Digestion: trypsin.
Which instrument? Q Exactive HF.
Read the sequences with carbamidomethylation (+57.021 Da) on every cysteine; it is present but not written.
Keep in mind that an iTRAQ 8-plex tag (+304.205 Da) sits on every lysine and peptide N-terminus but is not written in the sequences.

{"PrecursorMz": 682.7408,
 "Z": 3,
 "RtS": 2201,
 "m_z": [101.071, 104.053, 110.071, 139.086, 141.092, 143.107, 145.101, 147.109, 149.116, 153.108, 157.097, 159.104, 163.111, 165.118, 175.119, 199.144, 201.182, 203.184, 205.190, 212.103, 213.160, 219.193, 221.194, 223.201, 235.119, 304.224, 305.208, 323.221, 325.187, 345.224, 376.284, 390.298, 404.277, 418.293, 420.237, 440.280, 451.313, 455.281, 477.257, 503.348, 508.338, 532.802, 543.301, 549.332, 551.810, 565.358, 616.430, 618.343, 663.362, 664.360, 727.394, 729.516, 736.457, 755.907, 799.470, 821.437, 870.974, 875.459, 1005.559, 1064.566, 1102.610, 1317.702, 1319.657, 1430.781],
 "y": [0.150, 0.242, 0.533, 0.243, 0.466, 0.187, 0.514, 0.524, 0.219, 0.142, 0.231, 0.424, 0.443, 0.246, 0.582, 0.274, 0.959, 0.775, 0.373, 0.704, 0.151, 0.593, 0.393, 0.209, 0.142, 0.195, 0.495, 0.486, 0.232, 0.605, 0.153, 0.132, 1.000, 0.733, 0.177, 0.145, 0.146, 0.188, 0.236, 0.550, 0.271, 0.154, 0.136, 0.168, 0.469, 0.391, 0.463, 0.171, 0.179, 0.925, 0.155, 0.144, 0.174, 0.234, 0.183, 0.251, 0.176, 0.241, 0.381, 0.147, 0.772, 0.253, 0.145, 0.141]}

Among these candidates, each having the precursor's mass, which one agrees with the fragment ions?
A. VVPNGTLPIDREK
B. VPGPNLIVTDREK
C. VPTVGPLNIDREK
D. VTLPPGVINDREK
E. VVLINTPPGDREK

E fits best. Matched b and y fragment ions: 4 for A, 3 for B, 3 for C, 3 for D and 11 for E.

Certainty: very strong
Identified fragments: a1 at 376.284 | b1 at 404.277 | y1 at 451.313 | b2 at 503.348 | y7-17^2 at 543.301 | y7^2 at 551.810 | b3 at 616.430 | b4 at 729.516 | y3 at 736.457 | y6 at 1005.559 | y7 at 1102.610 | y9 at 1317.702 | y10 at 1430.781